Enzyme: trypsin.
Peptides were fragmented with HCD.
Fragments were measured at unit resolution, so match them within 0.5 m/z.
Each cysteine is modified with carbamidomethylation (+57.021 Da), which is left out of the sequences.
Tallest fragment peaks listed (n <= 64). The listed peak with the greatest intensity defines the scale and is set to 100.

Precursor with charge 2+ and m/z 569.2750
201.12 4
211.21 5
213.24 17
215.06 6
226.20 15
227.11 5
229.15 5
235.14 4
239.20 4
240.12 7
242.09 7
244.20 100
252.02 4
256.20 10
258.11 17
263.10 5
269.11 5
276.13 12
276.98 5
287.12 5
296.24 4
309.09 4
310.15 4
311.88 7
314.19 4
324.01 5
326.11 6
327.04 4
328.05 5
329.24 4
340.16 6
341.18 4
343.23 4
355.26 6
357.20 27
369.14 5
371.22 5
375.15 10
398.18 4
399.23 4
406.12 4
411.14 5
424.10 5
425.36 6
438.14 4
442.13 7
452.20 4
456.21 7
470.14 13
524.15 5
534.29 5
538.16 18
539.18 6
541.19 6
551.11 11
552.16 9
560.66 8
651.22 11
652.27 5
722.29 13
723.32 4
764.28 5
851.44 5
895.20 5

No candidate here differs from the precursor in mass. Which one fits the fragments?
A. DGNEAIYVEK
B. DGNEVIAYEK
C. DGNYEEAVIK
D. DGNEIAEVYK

A

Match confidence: 0.99
Assigned peaks: 258.11 (y2-H2O); 276.13 (y2); 287.12 (b3); 357.20 (y3-H2O); 375.15 (y3); 470.14 (b5-NH3); 538.16 (y4); 539.18 (y4 isotope); 651.22 (y5); 652.27 (y5 isotope); 722.29 (y6); 723.32 (y6 isotope); 851.44 (y7)